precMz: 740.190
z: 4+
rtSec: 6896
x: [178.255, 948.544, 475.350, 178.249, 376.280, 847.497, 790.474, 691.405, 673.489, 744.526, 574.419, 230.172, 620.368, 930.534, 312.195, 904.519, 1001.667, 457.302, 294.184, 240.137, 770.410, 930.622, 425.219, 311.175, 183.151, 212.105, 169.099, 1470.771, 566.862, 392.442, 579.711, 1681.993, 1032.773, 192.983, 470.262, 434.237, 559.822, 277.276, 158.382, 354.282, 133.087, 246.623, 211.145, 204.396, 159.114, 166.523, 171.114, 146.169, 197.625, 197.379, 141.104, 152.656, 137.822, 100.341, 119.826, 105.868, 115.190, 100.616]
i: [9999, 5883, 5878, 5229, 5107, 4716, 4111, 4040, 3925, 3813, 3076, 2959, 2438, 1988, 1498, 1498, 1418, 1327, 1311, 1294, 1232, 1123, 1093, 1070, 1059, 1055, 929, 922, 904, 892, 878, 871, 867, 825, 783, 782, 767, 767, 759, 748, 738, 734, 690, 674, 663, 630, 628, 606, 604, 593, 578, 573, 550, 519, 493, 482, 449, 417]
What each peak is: [(376.28, "y1"), (475.35, "y2"), (574.42, "y3"), (673.49, "y4"), (744.53, "y5"), (930.62, "y7"), (1001.67, "y8"), (457.30, "b2"), (620.37, "b3"), (691.41, "b4"), (790.47, "b5"), (847.50, "b6"), (948.54, "b7"), (1681.99, "y16-NH3"), (930.53, "b7-H2O"), (141.10, "int PA-CO"), (169.10, "int PA"), (171.11, "int AV"), (183.15, "int PL-CO"), (211.15, "int PL"), (212.11, "int NP"), (240.14, "int PAA"), (294.18, "int TPL-H2O"), (311.18, "int PAAA"), (312.20, "int TPL"), (230.17, "intact tag")]
Assignment: [TMT6plex]-NLYAVGTPLTSSVANPAAASVAVVVK[TMT6plex]
Estimated confidence: firm, 99%
Modified residues: a TMT 6/10/11-plex tag on the N-terminus and a TMT 6/10/11-plex tag on K26
Formula: C128[13C]8H227N31[15N]2O39
Theoretical neutral mass: 2956.7003 Da
Explained intensity: 63%
Bonds covered: 13 of 25
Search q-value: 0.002
Protein match: Putative cell wall binding repeat 2-containing protein (Dhaf_4483, B8FWI6)
Location: 994-1019
Observed mass: 2956.731 Da

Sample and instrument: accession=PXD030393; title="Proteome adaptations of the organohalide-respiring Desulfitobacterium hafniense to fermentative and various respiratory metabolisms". This sample is of Desulfitobacterium hafniense DCB-2 origin. Experimental condition: strain: DCB-2; material: cells; extract: OFF-Gel peptide fraction; fraction: 12. Cleavage enzyme: trypsin. The fragmentation method was HCD, and the measurements were made on Orbitrap Fusion Lumos.